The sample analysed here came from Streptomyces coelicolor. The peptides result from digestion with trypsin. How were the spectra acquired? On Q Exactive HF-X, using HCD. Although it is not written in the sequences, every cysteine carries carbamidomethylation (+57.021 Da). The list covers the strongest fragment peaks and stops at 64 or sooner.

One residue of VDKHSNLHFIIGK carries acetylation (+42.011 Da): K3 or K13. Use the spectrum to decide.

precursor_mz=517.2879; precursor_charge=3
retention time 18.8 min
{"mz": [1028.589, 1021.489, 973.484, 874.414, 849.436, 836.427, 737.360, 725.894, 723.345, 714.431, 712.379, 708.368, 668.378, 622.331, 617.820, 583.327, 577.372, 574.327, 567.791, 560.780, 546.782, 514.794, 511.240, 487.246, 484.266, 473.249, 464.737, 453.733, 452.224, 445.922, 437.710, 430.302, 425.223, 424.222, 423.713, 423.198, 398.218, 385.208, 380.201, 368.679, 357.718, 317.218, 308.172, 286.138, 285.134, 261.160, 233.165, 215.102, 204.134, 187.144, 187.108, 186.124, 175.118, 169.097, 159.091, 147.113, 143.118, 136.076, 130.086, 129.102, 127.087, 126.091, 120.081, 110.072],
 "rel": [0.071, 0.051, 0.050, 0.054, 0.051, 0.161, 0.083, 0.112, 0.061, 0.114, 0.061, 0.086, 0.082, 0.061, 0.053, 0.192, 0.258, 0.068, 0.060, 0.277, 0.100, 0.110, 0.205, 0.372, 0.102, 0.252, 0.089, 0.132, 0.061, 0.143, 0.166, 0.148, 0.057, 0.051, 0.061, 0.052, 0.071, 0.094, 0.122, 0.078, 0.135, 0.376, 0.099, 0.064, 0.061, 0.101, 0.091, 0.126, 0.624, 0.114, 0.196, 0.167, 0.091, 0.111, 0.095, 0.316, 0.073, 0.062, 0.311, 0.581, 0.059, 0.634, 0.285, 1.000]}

What is seen for y2 at 204.134, y3 at 317.218 and b8 2+ at 487.246 fits K3 and does not fit K13. Result: site K3, VDK(+42.01)HSNLHFIIGK.

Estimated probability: 99%
What each peak is: y1 at 147.113, y2 at 204.134, y3 at 317.218, y4 at 430.302, y5 at 577.372, y6 at 714.431, y6 2+ at 357.718, y9 at 1028.589, y9 2+ at 514.794, y10 2+ at 583.327, y11 2+ at 668.378, y11 3+ at 445.922, y12 2+ at 725.894, y12 3+ at 484.266, b2 at 215.102, b3 at 385.208, b6 at 723.345, b7 at 836.427, b8 at 973.484, b8 2+ at 487.246, b9 2+ at 560.780, y1-H2O at 129.102, y1-NH3 at 130.086, y2-H2O at 186.124, y10-H2O 2+ at 574.327, a2 at 187.108, int(FI-CO) at 233.165, int(FI) at 261.160, int(HF) at 285.134, int(DK(+42.01)) at 286.138, int(K(+42.01)H) at 308.172, int(LHF) at 398.218, int(DK(+42.01)H) at 423.198, int(HSNL) at 452.224, imm(H) at 110.072, imm(F) at 120.081, imm(K(ac)-NH3) at 126.091, imm(K(ac)) at 143.118